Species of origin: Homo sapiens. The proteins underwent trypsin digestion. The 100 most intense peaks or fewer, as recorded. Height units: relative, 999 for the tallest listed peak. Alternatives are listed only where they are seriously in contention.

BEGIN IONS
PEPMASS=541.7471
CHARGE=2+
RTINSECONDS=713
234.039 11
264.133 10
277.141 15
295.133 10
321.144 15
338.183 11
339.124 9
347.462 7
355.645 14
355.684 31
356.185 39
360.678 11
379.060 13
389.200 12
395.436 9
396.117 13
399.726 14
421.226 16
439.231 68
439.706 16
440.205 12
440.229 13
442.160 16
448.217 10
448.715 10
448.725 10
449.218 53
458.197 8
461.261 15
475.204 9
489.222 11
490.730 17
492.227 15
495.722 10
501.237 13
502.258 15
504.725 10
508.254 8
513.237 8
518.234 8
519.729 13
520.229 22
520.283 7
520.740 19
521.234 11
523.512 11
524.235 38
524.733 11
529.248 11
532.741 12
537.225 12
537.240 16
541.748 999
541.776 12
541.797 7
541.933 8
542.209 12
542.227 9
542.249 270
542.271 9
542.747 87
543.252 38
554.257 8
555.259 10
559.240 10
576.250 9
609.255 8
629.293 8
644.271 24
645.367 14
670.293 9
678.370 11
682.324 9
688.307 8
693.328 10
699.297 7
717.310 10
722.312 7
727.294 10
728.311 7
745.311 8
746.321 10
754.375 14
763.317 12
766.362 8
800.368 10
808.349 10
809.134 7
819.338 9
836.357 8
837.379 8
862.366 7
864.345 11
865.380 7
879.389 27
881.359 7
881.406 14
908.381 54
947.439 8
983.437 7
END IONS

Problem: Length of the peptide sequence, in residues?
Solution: A total of 9 residues.

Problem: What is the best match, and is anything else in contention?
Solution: GEADRDTYR (90%)

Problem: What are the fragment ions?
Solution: 541.748: precursor++; 439.231: y3; 908.381: b8; 355.684: y5++; 879.389: y7-NH3; 644.271: b6; 421.226: y3-H2O; 439.706: y7-H2O++; 532.741: precursor-H2O++; 440.205: y7-H2O++ 13C; 537.225: y4-NH3; 338.183: y2; 504.725: y8-NH3++; 448.715: y7++; 727.294: b7-H2O; 693.328: y5-NH3; 808.349: y6-NH3; 513.237: y8++; 458.197: int(ADRD); 554.257: y4; 745.311: b7

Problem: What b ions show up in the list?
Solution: b6, b7 and b8.